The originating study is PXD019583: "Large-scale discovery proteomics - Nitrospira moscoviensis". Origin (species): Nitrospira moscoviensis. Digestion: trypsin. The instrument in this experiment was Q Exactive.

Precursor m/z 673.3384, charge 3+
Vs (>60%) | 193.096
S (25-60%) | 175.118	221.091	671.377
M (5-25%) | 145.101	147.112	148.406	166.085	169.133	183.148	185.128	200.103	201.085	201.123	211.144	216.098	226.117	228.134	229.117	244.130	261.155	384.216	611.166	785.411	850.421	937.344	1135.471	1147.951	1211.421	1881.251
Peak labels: y1 = 147.11, internal AL = 185.13, a2 = 193.10, internal EA = 201.09, internal VE-28 = 201.12, b2 = 221.09, internal LN = 228.13, internal VE = 229.12, y2-17 = 244.13, y2 = 261.16, y6 = 671.38, y15^2 = 785.41
Match: GYVEALLDGAKDDPEALNK - 90%
Mods: none
Formula: C88H140N22O32
Precursor error: -3.5 ppm
Matched intensity: 57%
Bond coverage: 5 of 18
Source protein: histidine kinase (NITMOv2_0714, A0A0K2G890)
Location: 391-409
Observed mass: 2016.993 Da